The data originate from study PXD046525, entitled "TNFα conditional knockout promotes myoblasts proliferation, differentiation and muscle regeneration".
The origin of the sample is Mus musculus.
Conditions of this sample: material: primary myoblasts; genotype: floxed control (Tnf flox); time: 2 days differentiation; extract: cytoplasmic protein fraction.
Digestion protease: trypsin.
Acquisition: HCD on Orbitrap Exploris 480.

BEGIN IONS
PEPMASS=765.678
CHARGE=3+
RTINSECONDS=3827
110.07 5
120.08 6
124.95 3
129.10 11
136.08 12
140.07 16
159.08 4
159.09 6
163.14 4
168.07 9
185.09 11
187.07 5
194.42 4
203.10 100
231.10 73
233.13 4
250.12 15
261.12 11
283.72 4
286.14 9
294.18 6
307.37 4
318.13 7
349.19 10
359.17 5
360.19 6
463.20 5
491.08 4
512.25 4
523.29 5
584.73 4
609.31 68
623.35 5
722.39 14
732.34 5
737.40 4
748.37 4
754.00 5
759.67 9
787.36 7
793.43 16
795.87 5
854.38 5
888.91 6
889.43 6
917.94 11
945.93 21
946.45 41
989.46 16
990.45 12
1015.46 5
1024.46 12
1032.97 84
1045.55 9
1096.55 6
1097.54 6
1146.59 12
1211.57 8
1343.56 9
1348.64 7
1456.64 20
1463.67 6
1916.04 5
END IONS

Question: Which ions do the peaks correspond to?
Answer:
m/z 110.07: immonium H
m/z 129.10: y1-H2O+
m/z 136.08: immonium Y
m/z 159.09: immonium W
m/z 203.10: a2+
m/z 231.10: b2+
m/z 250.12: y2+
m/z 261.12: int(PY)
m/z 318.13: b3+
m/z 349.19: y3+
m/z 360.19: int(PYV)
m/z 463.20: int(PYVC)
m/z 512.25: y4+
m/z 609.31: y5+
m/z 722.39: y6+
m/z 759.67: prec-H2O+++
m/z 787.36: y14-NH3++
m/z 793.43: y7+
m/z 795.87: y14++
m/z 888.91: y15++
m/z 945.93: y17++
m/z 989.46: y18++
m/z 1024.46: y19-NH3++
m/z 1032.97: y19++
m/z 1096.55: y10+
m/z 1097.54: y10+ M+1
m/z 1211.57: y11+
m/z 1348.64: y12+

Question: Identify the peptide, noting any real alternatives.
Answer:
#1 TESSGGWQNHDCSIALPYVCK (prob. 99%)